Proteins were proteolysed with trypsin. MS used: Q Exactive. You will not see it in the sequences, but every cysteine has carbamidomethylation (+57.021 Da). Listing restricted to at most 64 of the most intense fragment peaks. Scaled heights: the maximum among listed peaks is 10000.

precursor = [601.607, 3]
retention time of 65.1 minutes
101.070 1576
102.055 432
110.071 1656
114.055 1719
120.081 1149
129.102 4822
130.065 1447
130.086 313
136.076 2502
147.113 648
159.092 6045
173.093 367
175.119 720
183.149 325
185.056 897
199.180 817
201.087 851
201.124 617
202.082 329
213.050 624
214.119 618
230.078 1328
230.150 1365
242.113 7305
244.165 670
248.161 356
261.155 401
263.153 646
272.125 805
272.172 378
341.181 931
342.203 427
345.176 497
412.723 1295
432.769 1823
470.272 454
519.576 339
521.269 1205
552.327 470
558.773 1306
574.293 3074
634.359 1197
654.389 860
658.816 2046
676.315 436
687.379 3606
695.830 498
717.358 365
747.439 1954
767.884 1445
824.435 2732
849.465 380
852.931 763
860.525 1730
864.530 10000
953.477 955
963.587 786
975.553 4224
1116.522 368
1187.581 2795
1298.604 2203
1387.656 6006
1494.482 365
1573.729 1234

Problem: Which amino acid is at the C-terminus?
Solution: R, arginine.

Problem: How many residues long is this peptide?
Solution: Length: 15 residues.

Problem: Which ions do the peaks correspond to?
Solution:
ion	m/z
y1+	175.119
y2+	272.172
y5+	574.293
y6+	687.379
y7+	824.435
y7++	412.723
y8+	953.477
y9++	558.773
y10+	1187.581
y11++	658.816
y12+	1387.656
y13+	1573.729
b2+	230.078
y11-H2O+	1298.604
b2-NH3+	213.050
a2+	202.082
int AE-CO	173.093
int AE	201.087
int LS	201.124
int AEA	272.125
immonium E	102.055
immonium H	110.071
immonium Y	136.076
immonium W	159.092

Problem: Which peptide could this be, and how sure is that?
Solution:
- DNWAEAYEHLSNTPR: secure, 99%